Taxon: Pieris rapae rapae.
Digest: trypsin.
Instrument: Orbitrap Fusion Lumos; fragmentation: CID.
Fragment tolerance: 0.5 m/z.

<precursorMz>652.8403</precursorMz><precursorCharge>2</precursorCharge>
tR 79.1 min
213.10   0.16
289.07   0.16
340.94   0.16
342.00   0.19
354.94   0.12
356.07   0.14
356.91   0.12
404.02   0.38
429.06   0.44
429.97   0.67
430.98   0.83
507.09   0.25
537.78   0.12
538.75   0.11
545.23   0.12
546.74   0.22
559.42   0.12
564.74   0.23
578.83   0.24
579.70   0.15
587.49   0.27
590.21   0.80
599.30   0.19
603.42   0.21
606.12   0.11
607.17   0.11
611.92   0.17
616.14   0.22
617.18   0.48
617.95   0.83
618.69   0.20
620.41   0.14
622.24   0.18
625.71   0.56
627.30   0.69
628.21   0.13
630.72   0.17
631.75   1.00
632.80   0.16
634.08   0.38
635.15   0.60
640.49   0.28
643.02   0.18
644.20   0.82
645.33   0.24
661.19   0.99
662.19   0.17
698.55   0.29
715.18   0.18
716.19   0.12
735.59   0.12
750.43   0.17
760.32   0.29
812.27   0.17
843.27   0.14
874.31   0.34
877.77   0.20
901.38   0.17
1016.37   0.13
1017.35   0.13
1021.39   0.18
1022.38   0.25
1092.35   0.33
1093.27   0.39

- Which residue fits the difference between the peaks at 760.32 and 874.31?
  They sit 113.99 apart, and that matches asparagine (N) (residue mass 114.04).

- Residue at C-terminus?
  It is arginine (R).

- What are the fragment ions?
  289.07 is y(2)+ +NR | 404.02 is y(3)+ +D | 590.21 is y(4)+ +W | 661.19 is y(5)+ +A | 760.32 is y(6)+ +V | 874.31 is y(7)+ +N | 1021.39 is y(8)+ +F | 1092.35 is y(9)+ +A | 546.74 is y(9)++ | 603.42 is y(10)++ +L | 213.10 is b(2)+ +VL | 545.23 is b(5)+ +AFN | 715.18 is b(7)+ +VA | 901.38 is b(8)+ +W | 1016.37 is b(9)+ +D | 662.19 is y(5)+ isotope

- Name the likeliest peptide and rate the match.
  1) VLAFNVAWDNR (0.99)

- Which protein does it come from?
  DM10 domain-containing protein (PIBRA_LOCUS7397, A0A9P0TLN4, Pieris brassicae), residues 62 to 72; the same sequence is also encoded elsewhere (other genes: 1).

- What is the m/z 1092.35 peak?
  The ion at m/z 1092.35 is y(9)+, corresponding to the last 9 residues (AFNVAWDNR), charge 1+.

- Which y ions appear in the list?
  y2, y3, y4, y5, y6, y7, y8, y9 and y10.